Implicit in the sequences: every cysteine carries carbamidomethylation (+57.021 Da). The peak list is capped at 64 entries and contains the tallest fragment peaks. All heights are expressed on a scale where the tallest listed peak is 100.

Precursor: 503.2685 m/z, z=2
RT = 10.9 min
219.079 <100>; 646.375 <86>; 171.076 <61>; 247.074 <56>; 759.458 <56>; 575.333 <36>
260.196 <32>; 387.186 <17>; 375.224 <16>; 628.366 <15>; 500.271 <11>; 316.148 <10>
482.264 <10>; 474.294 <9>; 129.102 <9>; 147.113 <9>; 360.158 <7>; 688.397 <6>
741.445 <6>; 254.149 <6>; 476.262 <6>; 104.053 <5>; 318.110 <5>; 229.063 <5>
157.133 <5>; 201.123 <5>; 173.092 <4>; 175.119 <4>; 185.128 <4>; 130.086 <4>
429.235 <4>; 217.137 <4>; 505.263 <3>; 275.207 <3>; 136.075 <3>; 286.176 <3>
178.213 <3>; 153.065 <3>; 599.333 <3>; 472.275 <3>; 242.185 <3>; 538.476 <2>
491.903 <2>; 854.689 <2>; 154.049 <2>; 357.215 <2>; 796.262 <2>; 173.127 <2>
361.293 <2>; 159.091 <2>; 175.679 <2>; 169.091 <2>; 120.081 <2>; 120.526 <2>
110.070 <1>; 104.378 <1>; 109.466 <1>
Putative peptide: DMIATVDLK
Estimated probability: 99%
Mods: none; Formula: C43H76N10O15S; Theoretical neutral mass: 1004.5212 Da; Intensity explained: 76%
Annotation:
219.079 <100> [a2]; 646.375 <86> [y6]; 171.076 <61> [?]; 247.074 <56> [b2]; 759.458 <56> [y7]; 575.333 <36> [y5]
260.196 <32> [y2]; 387.186 <17> [internal-ATVD]; 375.224 <16> [y3]; 628.366 <15> [y6-H2O]; 500.271 <11> [?]; 316.148 <10> [internal-TVD]
482.264 <10> [?]; 474.294 <9> [y4]; 129.102 <9> [y1-H2O]; 147.113 <9> [y1]; 360.158 <7> [b3]; 688.397 <6> [?]
741.445 <6> [y7-H2O]; 254.149 <6> [?]; 476.262 <6> [?]; 104.053 <5> [imm M]; 318.110 <5> [?]; 229.063 <5> [b2-H2O]
157.133 <5> [internal-IA-CO]; 201.123 <5> [internal-TV]; 173.092 <4> [internal-AT]; 175.119 <4> [?]; 185.128 <4> [internal-IA]; 130.086 <4> [y1-NH3]
429.235 <4> [internal-TVDL]; 217.137 <4> [?]; 505.263 <3> [?]; 275.207 <3> [?]; 136.075 <3> [?]; 286.176 <3> [internal-IAT]
178.213 <3> [?]; 153.065 <3> [?]; 599.333 <3> [?]; 472.275 <3> [?]; 242.185 <3> [y2-H2O]; 538.476 <2> [?]
491.903 <2> [?]; 854.689 <2> [?]; 154.049 <2> [?]; 357.215 <2> [y3-H2O]; 796.262 <2> [?]; 173.127 <2> [internal-TV-CO]
361.293 <2> [?]; 159.091 <2> [?]; 175.679 <2> [?]; 169.091 <2> [?]; 120.081 <2> [?]; 120.526 <2> [?]
110.070 <1> [?]; 104.378 <1> [?]; 109.466 <1> [?]

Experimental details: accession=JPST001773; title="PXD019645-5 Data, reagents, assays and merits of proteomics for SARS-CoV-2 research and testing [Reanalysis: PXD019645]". Digestion enzyme: trypsin. The instrument in this experiment was Orbitrap Fusion Lumos.